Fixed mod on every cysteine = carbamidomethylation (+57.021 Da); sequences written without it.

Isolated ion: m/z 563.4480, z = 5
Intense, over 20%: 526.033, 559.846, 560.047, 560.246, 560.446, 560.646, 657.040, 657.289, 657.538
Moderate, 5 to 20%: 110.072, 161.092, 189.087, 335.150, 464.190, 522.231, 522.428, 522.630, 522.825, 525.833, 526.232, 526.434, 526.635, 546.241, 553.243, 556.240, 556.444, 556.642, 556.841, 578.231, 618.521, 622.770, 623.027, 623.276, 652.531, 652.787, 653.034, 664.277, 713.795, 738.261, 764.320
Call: STHLTEHQNTHTGEKPYNCNECR - probable, 90%
PTMs: only the fixed ones
Elemental formula: C113H173N39O42S2
Calculated mass: 2812.2042 Da
Intensity explained: 64%
Bonds covered: 7 of 22
Measured neutral mass: 2812.204 Da
Stretches of unproven order: S1-T2, H3-H11, G13-N18, C22-R23
Fragment assignments:
m/z 110.072: immonium H
m/z 161.092: a2
m/z 189.087: b2
m/z 335.150: y2
m/z 464.190: y3
m/z 525.833: y21(5+)
m/z 526.033: y21(5+) iso1
m/z 526.232: y21(5+) iso2
m/z 526.434: y21(5+) iso3
m/z 559.846: precursor-H2O(5+)
m/z 560.047: precursor-NH3(5+)
m/z 560.246: precursor-NH3(5+) iso1
m/z 560.446: precursor-NH3(5+) iso2
m/z 560.646: precursor-NH3(5+) iso3
m/z 578.231: y4
m/z 713.795: y11(2+)
m/z 738.261: y5
m/z 764.320: y12(2+)

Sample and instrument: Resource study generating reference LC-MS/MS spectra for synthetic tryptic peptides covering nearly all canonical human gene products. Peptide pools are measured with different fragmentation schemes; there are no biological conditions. The sample: run type: standard. Tandem mass spectra were obtained by HCD. Sample: chemically synthesised peptides.